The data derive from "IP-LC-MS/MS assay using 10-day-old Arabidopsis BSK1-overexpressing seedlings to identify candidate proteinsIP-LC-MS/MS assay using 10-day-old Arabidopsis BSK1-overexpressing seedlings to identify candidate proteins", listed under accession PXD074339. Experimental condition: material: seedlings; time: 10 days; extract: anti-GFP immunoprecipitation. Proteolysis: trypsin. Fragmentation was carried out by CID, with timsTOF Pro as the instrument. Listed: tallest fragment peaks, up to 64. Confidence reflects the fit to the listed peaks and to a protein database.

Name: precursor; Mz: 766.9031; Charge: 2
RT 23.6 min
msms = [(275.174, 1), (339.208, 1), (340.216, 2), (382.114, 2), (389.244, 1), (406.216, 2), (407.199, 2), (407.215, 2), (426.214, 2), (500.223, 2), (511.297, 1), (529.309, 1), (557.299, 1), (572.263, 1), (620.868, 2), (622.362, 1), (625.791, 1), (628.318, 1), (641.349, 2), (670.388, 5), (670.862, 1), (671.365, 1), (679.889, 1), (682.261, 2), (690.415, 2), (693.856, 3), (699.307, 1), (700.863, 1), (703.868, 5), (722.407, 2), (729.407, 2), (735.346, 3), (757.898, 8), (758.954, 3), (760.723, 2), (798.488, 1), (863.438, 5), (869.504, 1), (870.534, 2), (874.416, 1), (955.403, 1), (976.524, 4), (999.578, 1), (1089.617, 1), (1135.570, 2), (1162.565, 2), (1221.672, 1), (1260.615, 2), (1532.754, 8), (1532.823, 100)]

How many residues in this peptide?
14 residues.

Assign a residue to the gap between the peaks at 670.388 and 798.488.
The step is 128.100; lysine (K) has residue mass 128.095 and matches it.

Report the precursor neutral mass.
Neutral mass = 2 × (m/z − 1.00728) = 1531.792 Da.

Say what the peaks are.
275.174 y3, 406.216 y4, 735.346 y7, 863.438 y8, 976.524 y9, 1089.617 y10, 557.299 b5, 670.388 b6, 798.488 b7, 693.856 b13++, 757.898 p-H2O++, 1532.823 p

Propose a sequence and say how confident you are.
KGEELLKAEEMGAK
Conf.: 99%
Competing matches: none